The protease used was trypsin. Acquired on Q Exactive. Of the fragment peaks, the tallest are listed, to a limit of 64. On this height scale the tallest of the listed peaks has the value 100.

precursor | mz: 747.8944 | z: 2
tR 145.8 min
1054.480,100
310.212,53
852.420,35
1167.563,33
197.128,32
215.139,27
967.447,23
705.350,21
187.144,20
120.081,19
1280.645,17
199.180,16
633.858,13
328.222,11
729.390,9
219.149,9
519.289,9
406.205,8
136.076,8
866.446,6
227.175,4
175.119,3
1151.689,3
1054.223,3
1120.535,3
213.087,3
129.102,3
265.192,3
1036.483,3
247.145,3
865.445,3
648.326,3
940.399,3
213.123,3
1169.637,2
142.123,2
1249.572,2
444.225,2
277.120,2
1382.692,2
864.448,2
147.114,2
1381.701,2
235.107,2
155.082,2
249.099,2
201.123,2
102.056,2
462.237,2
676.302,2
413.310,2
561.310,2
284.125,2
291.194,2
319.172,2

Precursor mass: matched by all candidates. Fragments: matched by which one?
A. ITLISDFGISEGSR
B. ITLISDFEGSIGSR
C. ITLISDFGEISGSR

Answer C: ITLISDFGEISGSR. Compare the matched b and y ions: 12 for A, 12 for B and 14 for C.

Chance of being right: 99%
Interpreted peaks:
* 1054.480 = y10
* 310.212 = b3-18
* 852.420 = y8
* 1167.563 = y11
* 197.128 = b2-18
* 215.139 = b2
* 967.447 = y9
* 705.350 = y7
* 187.144 = a2
* 120.081 = F immonium
* 1280.645 = y12
* 199.180 = int. LI-28
* 328.222 = b3
* 519.289 = y5
* 406.205 = y4
* 227.175 = int. LI
* 175.119 = y1
* 648.326 = y6
* 1381.701 = y13
* 201.123 = int. IS
* 102.056 = E immonium
* 319.172 = y3